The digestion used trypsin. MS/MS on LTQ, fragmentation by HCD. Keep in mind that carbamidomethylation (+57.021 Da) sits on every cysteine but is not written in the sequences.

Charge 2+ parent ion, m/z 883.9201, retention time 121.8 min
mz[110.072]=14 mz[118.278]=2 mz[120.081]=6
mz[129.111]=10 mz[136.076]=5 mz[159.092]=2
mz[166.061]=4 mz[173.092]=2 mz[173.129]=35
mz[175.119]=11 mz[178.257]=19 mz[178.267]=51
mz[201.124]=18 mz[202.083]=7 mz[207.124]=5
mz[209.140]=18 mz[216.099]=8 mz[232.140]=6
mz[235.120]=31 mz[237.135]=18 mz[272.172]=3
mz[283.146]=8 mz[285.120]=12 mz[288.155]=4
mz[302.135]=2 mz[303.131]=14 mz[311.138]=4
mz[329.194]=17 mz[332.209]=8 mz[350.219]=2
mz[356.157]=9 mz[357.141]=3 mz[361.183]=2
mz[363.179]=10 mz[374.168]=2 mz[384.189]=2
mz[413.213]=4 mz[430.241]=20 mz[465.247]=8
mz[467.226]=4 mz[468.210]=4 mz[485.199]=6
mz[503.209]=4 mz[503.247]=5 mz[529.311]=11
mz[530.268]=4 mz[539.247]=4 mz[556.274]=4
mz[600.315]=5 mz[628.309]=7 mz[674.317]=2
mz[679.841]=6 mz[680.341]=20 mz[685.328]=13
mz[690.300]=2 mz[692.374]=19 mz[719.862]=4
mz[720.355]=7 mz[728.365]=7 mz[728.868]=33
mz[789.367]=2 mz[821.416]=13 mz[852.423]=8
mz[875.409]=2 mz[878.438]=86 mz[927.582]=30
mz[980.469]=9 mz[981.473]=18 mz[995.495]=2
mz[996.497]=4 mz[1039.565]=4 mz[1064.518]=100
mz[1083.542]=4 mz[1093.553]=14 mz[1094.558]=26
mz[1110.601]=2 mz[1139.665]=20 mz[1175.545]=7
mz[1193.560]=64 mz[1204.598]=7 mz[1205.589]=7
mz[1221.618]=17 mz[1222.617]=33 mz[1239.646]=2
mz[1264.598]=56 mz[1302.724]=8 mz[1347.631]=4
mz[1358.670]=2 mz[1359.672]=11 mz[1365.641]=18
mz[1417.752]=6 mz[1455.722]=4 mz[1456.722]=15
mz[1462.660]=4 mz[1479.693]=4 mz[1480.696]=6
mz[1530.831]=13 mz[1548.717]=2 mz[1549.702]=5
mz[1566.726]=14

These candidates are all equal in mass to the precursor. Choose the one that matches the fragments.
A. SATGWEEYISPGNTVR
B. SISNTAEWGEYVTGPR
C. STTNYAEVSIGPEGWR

The peptide is SISNTAEWGEYVTGPR (B).

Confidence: 0.99
Peak annotations: y1 +R 175.119 | y2 +P 272.172 | y3 +G 329.194 | y4 +T 430.241 | y5 +V 529.311 | y6 +Y 692.374 | y7 +E 821.416 | y8 +G 878.438 | y9 +W 1064.518 | y10 +E 1193.560 | y11 +A 1264.598 | y12 +T 1365.641 | y13 +N 1479.693 | y14 +S 1566.726 | b2 +SI 201.124 | b3 +S 288.155 | b5 +NT 503.247 | y4-NH3 413.213 | y10-H2O 1175.545 | y12-H2O 1347.631 | y12-H2O(2+) 674.317 | y13-NH3 1462.660 | y14-H2O 1548.717 | y14-NH3 1549.702 | b4-H2O 384.189 | b6-H2O 556.274 | a2 173.129 | precursor-NH3(2+) 875.409 | int(TA) 173.092 | int(SN) 202.083 | int(NT) 216.099 | int(SNT-H2O) 285.120 | int(TAE) 302.135 | int(SNT) 303.131 | int(SNTA) 374.168 | imm(Y) 136.076 | imm(W) 159.092 | y13 iso1 1480.696